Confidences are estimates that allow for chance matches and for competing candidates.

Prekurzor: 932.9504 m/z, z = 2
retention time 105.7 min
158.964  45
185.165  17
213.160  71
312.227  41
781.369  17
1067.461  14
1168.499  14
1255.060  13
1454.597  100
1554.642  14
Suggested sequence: VIVVGGGDTGNDC[+45.9877]LGTSVR
Match confidence: 90%
Modifications: methylthio (MMTS) blocking on C13
Formula: C75H129N23O28S2
Error: +2.3 ppm
Matched intensity: 79%
Bond coverage: 6 of 18
From protein: Glutamate synthase [NADH] (GLT1, Q12680)
Location: 1924-1942
Species: Saccharomyces cerevisiae
Precursor neutral mass: 1863.886 Da
Order not shown by the fragments: V1-I2, G5-D8, G10-D12, C13-R19
Matched peaks:
  185.165 a2
  213.160 b2
  312.227 b3
  781.369 y7
  1067.461 y10
  1168.499 y11
  1454.597 y15

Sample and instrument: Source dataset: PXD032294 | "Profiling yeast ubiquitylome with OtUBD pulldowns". Biological source: Saccharomyces cerevisiae. Sample conditions: material: whole cell lysate, affinity pulldown eluate; medium: YPD; time: mid-exponential phase. Cleaved with trypsin. Acquired on Q Exactive.